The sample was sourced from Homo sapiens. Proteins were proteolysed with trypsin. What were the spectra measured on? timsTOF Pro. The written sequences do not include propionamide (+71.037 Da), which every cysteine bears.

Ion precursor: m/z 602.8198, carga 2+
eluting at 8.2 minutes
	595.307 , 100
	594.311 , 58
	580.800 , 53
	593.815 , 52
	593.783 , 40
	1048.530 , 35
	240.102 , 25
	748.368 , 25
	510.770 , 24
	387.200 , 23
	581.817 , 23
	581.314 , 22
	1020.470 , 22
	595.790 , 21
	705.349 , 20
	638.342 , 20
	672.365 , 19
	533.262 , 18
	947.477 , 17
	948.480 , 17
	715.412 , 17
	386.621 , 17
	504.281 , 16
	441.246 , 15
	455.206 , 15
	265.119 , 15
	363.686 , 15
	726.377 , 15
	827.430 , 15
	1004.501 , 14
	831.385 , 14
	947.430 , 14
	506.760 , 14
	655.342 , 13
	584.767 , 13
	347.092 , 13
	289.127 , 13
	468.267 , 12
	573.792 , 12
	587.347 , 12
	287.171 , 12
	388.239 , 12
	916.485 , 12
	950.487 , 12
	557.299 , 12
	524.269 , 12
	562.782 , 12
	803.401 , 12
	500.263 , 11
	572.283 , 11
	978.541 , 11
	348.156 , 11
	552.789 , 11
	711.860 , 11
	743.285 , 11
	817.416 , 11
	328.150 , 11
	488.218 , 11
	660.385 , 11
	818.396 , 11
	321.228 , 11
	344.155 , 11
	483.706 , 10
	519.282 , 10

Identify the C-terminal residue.
R, arginine.

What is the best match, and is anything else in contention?
RTELTAATGER
Certainty: high

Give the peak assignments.
594.311 precursor-NH3++, 593.815 precursor-H2O++, 1048.530 y10, 387.200 b3, 705.349 y7, 672.365 b6, 533.262 y5, 947.477 y9, 948.480 y9 isotope, 363.686 b7-NH3++, 726.377 b7-NH3, 827.430 b8-NH3, 506.760 b10-H2O++, 655.342 b6-NH3, 344.155 y3-NH3

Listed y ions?
y5, y7, y9 and y10.

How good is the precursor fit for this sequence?
Theory gives m/z 602.8177; the error is then +3.6 ppm.